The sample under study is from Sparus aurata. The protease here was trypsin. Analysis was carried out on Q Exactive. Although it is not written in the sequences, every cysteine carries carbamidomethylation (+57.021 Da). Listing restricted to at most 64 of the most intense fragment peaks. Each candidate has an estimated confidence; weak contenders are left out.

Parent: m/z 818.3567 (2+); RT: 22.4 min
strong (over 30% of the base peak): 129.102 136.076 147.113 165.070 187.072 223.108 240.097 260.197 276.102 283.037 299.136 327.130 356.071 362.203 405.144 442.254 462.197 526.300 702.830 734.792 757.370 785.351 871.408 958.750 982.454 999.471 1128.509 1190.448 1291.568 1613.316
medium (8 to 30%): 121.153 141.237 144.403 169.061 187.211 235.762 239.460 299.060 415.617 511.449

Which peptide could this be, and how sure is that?
EGASYEQNCAHELK 99%

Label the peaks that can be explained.
129.102: y1-18, 136.076: imm Y, 147.113: y1, 169.061: b2-18, 187.072: b2, 240.097: b3-18, 260.197: y2, 327.130: b4-18, 526.300: y4, 757.370: y6, 871.408: y7, 982.454: y8-17, 999.471: y8, 1128.509: y9, 1291.568: y10

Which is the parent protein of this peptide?
NADH dehydrogenase [ubiquinone] 1 beta subcomplex subunit 10 (NDUFB10, A0A0F6MWZ7), residues 117 to 130.

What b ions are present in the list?
b2.